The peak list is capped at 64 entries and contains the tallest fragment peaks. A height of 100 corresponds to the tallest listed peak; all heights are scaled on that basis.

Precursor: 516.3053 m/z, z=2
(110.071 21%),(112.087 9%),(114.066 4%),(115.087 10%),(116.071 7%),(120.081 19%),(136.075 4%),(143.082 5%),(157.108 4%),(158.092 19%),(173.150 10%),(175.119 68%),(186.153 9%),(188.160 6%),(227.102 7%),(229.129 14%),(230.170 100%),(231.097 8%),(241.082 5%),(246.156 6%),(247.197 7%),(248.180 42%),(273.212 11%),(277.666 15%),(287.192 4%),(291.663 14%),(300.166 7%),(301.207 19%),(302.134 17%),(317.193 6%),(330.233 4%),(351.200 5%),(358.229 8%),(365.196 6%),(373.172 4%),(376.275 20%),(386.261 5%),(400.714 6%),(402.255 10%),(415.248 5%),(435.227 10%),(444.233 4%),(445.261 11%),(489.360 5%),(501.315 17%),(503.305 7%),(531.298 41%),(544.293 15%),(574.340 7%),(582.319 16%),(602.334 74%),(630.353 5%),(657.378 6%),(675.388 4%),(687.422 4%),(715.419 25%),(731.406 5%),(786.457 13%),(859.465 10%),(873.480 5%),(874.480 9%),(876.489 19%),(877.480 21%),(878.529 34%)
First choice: (+229.16)-ATEAIAAR
Posterior probability: 99%
Calculated mass: 1030.5974 Da | Precursor error: -1.3 ppm | Organism: Pisum sativum | Precursor neutral mass: 1030.596 Da | Order taken from the database: none
Peaks accounted for:
230.170  intact tag
602.334  b(4)
175.119  y(1)
531.298  b(3)
715.419  b(5)
158.092  y(1)-NH3
301.207  b(1)
302.134  internal TEA
501.315  y(5)
229.129  y(2)-NH3
786.457  b(6)
273.212  a(1)
402.255  b(2)
112.087  R-NH3 immonium
574.340  a(4)
300.166  y(3)-NH3
503.305  a(3)
317.193  y(3)
246.156  y(2)
630.353  y(6)
731.406  y(7)
687.422  a(5)
157.108  y(1)-H2O

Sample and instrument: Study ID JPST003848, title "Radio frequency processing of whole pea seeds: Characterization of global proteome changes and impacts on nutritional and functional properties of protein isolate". The biological source of the sample is Lathyrus oleraceus subsp. oleraceus. Protein digestion was performed with trypsin. Fragmentation by HCD; spectra measured on Q Exactive.